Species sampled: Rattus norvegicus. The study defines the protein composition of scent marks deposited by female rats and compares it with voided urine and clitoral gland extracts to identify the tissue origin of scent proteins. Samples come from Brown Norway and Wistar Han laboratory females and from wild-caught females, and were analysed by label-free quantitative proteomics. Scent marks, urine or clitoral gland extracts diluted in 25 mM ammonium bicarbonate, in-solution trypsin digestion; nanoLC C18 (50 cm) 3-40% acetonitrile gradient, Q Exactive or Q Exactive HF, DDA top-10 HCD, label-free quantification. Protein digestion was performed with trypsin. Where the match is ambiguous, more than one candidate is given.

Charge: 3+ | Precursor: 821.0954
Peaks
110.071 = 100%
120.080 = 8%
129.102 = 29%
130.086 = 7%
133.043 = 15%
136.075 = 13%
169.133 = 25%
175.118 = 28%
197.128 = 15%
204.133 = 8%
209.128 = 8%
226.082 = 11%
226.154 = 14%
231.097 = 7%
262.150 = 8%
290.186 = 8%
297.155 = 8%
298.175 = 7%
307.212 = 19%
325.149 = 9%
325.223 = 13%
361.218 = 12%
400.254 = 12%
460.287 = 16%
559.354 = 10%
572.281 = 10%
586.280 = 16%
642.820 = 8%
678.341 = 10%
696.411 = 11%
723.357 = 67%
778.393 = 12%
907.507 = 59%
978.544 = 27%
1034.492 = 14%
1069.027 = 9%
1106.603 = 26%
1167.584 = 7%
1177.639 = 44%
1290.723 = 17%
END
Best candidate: KPVTEFATC(cam)HLAQAPNHVVVSR
Match confidence: firm
Modifications: carbamidomethylation on C9; Monoisotopic mass: 2460.2696 Da; Precursor error: -2.1 ppm; Share of listed intensity explained: 75%; Neutral mass: 2460.264 Da; Order taken from the database: T4-C9, P15-N16
Identified fragments:
175.118	y1
262.150	y2
361.218	y3
460.287	y4
559.354	y5
696.411	y6
907.507	y8
978.544	y9
1106.603	y10
1177.639	y11
1290.723	y12
1069.027	y19^2
778.393	y21^3
226.154	b2
325.223	b3
1034.492	b9
586.280	b10^2
642.820	b11^2
678.341	b12^2
209.128	b2-NH3
307.212	b3-H2O
169.133	int(PV-CO)
197.128	int(PV)
231.097	int(TE)
297.155	int(QAP)
298.175	int(PVT)
110.071	immonium H
120.080	immonium F
133.043	immonium C(cam)